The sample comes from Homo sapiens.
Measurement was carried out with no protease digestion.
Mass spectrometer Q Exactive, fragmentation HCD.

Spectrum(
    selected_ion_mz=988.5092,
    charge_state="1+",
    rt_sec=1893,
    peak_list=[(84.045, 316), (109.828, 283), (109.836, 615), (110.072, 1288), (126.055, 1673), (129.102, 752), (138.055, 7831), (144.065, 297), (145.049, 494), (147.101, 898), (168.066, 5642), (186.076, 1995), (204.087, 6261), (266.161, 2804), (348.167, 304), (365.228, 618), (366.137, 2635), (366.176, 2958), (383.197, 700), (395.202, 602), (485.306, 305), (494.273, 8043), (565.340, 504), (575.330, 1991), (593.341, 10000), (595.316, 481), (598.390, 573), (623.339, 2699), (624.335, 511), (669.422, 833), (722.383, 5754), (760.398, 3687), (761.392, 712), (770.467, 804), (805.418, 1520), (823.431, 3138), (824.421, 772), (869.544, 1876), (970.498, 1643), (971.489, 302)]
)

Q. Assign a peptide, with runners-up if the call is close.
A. VEHKVETF
Estimated confidence: very high

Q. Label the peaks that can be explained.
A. 623.339 is y5+ | 760.398 is y6+ | 366.176 is b3+ | 494.273 is b4+ | 593.341 is b5+ | 722.383 is b6+ | 823.431 is b7+ | 575.330 is b5-H2O+ | 805.418 is b7-H2O+ | 970.498 is precursor-H2O+ | 971.489 is precursor-NH3+ | 266.161 is int. HK | 365.228 is int. HKV | 395.202 is int. EHK | 84.045 is immonium E-H2O | 110.072 is immonium H